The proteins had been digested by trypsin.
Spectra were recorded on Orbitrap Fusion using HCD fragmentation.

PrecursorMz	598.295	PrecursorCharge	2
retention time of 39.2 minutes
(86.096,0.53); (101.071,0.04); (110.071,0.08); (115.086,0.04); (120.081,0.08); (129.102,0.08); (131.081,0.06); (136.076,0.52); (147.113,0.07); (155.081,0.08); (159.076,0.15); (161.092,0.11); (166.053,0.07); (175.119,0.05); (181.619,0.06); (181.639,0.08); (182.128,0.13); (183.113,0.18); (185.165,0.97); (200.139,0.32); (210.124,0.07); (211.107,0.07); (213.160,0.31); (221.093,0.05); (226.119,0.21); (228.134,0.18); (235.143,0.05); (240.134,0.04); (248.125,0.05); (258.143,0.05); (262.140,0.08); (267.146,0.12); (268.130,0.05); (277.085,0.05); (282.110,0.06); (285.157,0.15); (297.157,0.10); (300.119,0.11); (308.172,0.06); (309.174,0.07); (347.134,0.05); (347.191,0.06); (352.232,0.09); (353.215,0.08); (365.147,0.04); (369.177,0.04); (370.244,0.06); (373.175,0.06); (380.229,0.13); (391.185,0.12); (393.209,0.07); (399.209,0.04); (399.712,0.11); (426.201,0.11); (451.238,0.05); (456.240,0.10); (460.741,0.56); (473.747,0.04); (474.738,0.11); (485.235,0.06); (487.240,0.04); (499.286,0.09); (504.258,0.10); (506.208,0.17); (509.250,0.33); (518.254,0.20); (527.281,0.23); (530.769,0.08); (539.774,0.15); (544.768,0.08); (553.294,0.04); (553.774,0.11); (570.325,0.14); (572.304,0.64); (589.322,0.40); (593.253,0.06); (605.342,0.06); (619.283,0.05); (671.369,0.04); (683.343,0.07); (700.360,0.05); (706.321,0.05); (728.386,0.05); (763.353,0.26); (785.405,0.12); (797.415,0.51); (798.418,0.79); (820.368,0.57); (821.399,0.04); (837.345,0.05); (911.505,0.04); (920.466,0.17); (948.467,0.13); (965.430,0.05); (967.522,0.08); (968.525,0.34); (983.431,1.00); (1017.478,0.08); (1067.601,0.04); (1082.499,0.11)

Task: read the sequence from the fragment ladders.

Charge 2+ and m/z 598.295 put the neutral mass of the precursor at 1194.575 Da.

The y series is read from the C-terminus and starts from water plus a proton (19.018):
y1 147.113: +128.095 = K
y2 262.140: +115.027 = D
y3 391.185: +129.045 = E
y4 506.208: +115.023 = D
y6 706.321: +200.113 = maybe L/I + S, or T + V; order not shown
y7 763.353: +57.032 = G
y8 820.368: +57.015 = G
y9 983.431: +163.063 = Y
y10 1082.499: +99.068 = V
What is left from the last y ion to MH+: 113.08 = L/I

So far the sequence reads LVYGG<200.113>DEDK, with masses in place of the unread parts. L is written for L/I.

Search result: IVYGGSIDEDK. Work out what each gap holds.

200.113: SI, 200.116 by calculation
The peptide's calculated mass is 1194.577 Da.

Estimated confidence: high, 99%
Ion assignments: 147.113 y(1) | 262.140 y(2) | 391.185 y(3) | 506.208 y(4) | 706.321 y(6) | 763.353 y(7) | 820.368 y(8) | 983.431 y(9) | 1082.499 y(10) | 213.160 b(2) | 129.102 y(1)-H2O | 373.175 y(3)-H2O | 965.430 y(9)-H2O | 185.165 a(2) | 240.134 int. GSI-H2O | 258.143 int. GSI | 365.147 int. YGGS | 86.096 imm. L/I | 136.076 imm. Y